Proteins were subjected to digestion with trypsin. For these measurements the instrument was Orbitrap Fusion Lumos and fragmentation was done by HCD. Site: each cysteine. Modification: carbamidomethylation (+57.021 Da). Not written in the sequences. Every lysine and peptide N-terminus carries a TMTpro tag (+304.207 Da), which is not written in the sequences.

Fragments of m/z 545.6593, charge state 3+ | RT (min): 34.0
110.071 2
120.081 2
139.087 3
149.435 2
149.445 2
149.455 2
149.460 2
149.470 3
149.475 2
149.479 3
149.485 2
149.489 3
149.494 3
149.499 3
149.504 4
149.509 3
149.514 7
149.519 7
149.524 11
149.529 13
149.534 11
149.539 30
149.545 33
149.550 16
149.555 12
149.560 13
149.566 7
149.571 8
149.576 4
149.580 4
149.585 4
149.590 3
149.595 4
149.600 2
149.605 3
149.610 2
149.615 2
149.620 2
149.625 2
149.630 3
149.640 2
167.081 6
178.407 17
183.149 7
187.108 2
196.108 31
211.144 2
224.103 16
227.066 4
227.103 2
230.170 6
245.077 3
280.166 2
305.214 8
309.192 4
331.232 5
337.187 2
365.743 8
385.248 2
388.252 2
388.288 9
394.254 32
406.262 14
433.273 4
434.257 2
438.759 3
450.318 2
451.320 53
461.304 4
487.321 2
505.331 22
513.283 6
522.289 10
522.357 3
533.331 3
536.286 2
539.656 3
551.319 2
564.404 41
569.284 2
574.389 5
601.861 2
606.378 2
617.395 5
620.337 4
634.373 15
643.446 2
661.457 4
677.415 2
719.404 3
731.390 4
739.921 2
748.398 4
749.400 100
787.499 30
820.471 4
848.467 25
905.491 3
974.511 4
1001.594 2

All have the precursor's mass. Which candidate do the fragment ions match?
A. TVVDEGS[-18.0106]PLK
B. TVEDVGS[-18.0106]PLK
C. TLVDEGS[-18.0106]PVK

Answer: B, TVEDVGS[-18.0106]PLK. Number of matched b and y ions: 12 for A, 15 for B and 2 for C.

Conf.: high, 90%
Fragment annotation: 451.32 is y1, 564.40 is y2, 661.46 is y3, 331.23 is y3(2+), 365.74 is y4(2+), 787.50 is y5, 394.25 is y5(2+), 1001.59 is y7, 406.26 is b1, 505.33 is b2, 634.37 is b3, 749.40 is b4, 848.47 is b5, 905.49 is b6, 974.51 is b7, 643.45 is y3-H2O, 385.25 is y5-H2O(2+), 487.32 is b2-H2O, 731.39 is b4-H2O, 606.38 is a3, 820.47 is a5, 539.66 is prec-H2O(3+), 139.09 is internal S[-18.0106]P-CO, 167.08 is internal S[-18.0106]P, 183.15 is internal PL-CO, 211.14 is internal PL, 224.10 is internal GS[-18.0106]P, 227.07 is internal ED-H2O, 245.08 is internal ED, 280.17 is internal S[-18.0106]PL, 337.19 is internal GS[-18.0106]PL, 305.21 is cleaved tag